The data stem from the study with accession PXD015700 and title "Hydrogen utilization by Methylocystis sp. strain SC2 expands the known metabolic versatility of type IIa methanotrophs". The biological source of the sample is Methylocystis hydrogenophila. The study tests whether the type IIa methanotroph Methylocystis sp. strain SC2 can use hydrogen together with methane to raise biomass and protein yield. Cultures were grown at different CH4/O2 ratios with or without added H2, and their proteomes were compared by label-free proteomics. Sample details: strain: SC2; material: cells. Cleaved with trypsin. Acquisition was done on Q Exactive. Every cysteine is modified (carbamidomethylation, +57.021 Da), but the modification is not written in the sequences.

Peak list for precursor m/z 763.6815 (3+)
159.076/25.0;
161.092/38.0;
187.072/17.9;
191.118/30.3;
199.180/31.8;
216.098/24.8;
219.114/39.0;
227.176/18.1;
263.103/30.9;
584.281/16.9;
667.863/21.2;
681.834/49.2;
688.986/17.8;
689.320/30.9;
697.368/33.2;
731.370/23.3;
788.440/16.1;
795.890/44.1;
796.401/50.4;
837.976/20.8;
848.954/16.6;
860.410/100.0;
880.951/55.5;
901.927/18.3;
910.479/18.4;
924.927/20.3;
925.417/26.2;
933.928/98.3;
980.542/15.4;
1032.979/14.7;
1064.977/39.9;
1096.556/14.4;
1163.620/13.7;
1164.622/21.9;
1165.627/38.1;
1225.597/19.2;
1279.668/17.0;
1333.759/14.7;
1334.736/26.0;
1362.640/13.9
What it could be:
1) AFLDHLVNWEHVEEM(ox)FDAA (0.99)
PTMs: oxidation on M15
Precursor mass error: +0.8 ppm
Explained intensity: 58%
Backbone bonds with an ion: 12 of 18
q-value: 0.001
From protein: Superoxide dismutase (EHO51_08555, A0A3G8M5B5)
Neutral mass: 2288.023 Da
Order not shown by the fragments: A1-F2, L3-H5, V7-N8, F16-D17
Fragment assignments: b14^2 = 860.410; b15^2 = 933.928; b11^2 = 681.834; b13^2 = 795.890; b17^2 = 1064.977; b2 = 219.114; y2 = 161.092; b6 = 697.368; int(FD) = 263.103; a2 = 191.118; b15-17^2 = 925.417; int(DA-28) = 159.076; b12^2 = 731.370; b15-18^2 = 924.927; b10 = 1225.597; b8 = 910.479; int(DA) = 187.072; b5 = 584.281; b9 = 1096.556